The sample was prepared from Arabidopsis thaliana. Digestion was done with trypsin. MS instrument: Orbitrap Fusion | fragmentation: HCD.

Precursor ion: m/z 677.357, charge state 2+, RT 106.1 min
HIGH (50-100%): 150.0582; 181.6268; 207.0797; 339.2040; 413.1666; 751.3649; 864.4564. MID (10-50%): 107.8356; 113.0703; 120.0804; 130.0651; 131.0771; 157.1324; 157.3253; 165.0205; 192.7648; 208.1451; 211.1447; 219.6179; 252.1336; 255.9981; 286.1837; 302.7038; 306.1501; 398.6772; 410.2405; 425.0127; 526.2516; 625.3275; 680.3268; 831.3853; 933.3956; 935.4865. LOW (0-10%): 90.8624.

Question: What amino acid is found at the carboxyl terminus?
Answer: M, methionine.

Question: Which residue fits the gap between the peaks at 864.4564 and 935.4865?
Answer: The gap equals 71.0301 and corresponds to alanine (A), which has a residue mass of 71.0371.

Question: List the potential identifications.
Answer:
1. ALPLQPDEAIVGM, 99%

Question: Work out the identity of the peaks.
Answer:
y1	150.06
a2	157.13
y2	207.08
y3	306.15
internal-PLQ	339.20
internal-PDEA	413.17
internal-PDEAI	526.25
internal-PLQPDE	680.33
y8	831.39
b8	864.46
b9	935.49

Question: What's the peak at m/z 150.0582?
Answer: It is y1 at m/z 150.0582: the last residue (M), charge 1+.

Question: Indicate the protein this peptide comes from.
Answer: E3 ubiquitin-protein ligase UPL2 (UPL2, Q8H0T4), residues 1267 to 1279 (other genes whose proteins hold it: 1).